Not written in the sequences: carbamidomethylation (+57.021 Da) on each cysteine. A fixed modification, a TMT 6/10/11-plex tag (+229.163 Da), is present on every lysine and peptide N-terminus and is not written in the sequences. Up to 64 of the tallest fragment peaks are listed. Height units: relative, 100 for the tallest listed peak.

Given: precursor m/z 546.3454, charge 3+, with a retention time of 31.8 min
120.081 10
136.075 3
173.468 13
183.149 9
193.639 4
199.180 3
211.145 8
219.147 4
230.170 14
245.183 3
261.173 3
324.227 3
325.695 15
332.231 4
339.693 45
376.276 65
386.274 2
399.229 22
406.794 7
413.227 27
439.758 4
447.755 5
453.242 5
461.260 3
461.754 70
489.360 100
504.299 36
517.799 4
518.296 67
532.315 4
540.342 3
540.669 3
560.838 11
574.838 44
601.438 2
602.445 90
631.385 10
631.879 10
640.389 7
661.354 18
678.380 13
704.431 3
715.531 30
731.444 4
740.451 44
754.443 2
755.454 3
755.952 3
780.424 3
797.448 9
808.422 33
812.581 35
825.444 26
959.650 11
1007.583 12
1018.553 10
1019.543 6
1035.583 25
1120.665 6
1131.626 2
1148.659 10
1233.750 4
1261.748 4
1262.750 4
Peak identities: immonium F = 120.081, immonium Y = 136.075, internal PL-CO = 183.149, b1^2+ = 193.639, internal PL = 211.145, intact tag = 230.170, y2^2+ = 245.183, internal PLL = 324.227, b3^2+ = 339.693, y1 = 376.276, b1 = 386.274, y5^2+ = 406.794, b4^2+ = 413.227, b5-NH3^2+ = 453.242, b5^2+ = 461.754, y2 = 489.360, b6^2+ = 518.296, precursor-H2O^3+ = 540.342, precursor-NH3^3+ = 540.669, b7^2+ = 574.838, y3 = 602.445, b8^2+ = 631.385, b3-NH3 = 661.354, b3 = 678.380, y4 = 715.531, a4 = 797.448, b4-NH3 = 808.422, y5 = 812.581, b4 = 825.444, y6 = 959.650, a6 = 1007.583, b6-NH3 = 1018.553, b6 = 1035.583, a7 = 1120.665, b7 = 1148.659, y8-H2O = 1233.750, b8 = 1261.748, b8 iso1 = 1262.750
Possible sequences:
- RYEFPLLLK (99%)
Mods: only the fixed ones
Molecular formula: C74[13C]8H131N15[15N]2O17
Calculated monoisotopic mass: 1636.0118 Da
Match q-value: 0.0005
Species: Chlamydomonas reinhardtii
Residues the ladder does not order: Y2-E3

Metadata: Sample origin: Chlamydomonas reinhardtii. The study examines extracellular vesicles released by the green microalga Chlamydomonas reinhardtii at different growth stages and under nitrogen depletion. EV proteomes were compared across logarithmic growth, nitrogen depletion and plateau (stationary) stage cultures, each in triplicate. Conditions of this sample: material: extracellular vesicles from culture medium. Proteins were proteolysed with trypsin. For these measurements the instrument was Orbitrap Fusion and fragmentation was done by HCD.